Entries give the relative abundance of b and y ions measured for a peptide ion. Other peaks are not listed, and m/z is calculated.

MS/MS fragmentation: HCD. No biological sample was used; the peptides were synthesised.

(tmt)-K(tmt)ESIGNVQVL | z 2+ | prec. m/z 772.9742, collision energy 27
<peaks>
132.102 | 10 y1+,
231.170 | 20 y2+,
359.229 | 30 y3+,
544.329 | 70 b6++,
587.428 | 10 b1+,
593.863 | 220 b7++,
657.893 | 1000 b8++,
707.427 | 850 b9++,
916.587 | 10 b4+,
1087.651 | 20 b6+,
1186.720 | 40 b7+,
1314.778 | 10 b8+
</peaks>

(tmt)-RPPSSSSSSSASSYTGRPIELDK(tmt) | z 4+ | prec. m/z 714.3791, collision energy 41
<peaks>
376.276 | 1000 y1+,
386.271 | 240 b1+,
464.756 | 90 b7++,
491.303 | 210 y2+,
508.272 | 130 b8++,
551.788 | 160 b9++,
595.304 | 430 b10++,
604.387 | 250 y3+,
629.372 | 110 y9++,
630.823 | 360 b11++,
637.983 | 100 b17+++,
670.334 | 100 b18+++,
674.339 | 190 b12++,
710.904 | 110 y10++,
717.855 | 170 b13++,
733.429 | 240 y4+,
751.043 | 100 b20+++,
754.420 | 230 y11++,
797.936 | 270 y12++,
799.386 | 90 b14++,
823.748 | 80 y22+++,
833.454 | 240 y13++,
876.970 | 110 y14++,
943.566 | 500 y6+,
964.002 | 130 y16++,
1015.537 | 80 b8+,
1189.601 | 80 b10+
</peaks>

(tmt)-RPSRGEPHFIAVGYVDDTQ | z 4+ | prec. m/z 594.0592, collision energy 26
<peaks>
147.076 | 790 y1+,
248.124 | 280 y2+,
382.883 | 30 b8+++,
431.905 | 90 b9+++,
456.764 | 50 b6++,
469.600 | 190 b10+++,
493.279 | 270 b11+++,
526.302 | 160 b12+++,
545.309 | 400 b13+++,
573.820 | 40 b8++,
599.663 | 570 b14+++,
632.686 | 260 b15+++,
671.029 | 420 b16+++,
703.896 | 70 b10++,
709.371 | 1000 b17+++,
739.415 | 100 b11++,
743.053 | 330 b18+++,
788.949 | 80 b12++,
817.460 | 150 b13++,
898.992 | 250 b14++,
948.526 | 60 b15++,
1063.553 | 30 b17++
</peaks>

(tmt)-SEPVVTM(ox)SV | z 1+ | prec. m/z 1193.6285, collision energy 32
<peaks>
205.118 | 10 y2+,
317.202 | 170 b1+,
352.154 | 30 y3+,
446.245 | 1000 b2+,
453.201 | 40 y4+,
543.298 | 210 b3+,
552.270 | 30 y5+,
642.366 | 960 b4+,
741.434 | 910 b5+,
748.391 | 110 y7+,
842.482 | 420 b6+,
877.434 | 20 y8+,
989.518 | 60 b7+,
1076.550 | 40 b8+
</peaks>

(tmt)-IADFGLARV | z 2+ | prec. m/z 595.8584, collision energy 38
<peaks>
118.086 | 20 y1+,
258.169 | 10 y5++,
274.187 | 40 y2+,
343.254 | 280 b1+,
345.224 | 30 y3+,
389.216 | 10 y7++,
414.291 | 120 b2+,
515.330 | 60 y5+,
529.318 | 1000 b3+,
537.319 | 210 b8++,
662.398 | 870 y6+,
676.387 | 80 b4+,
733.408 | 500 b5+,
777.425 | 60 y7+,
846.492 | 250 b6+,
848.462 | 230 y8+,
917.529 | 110 b7+
</peaks>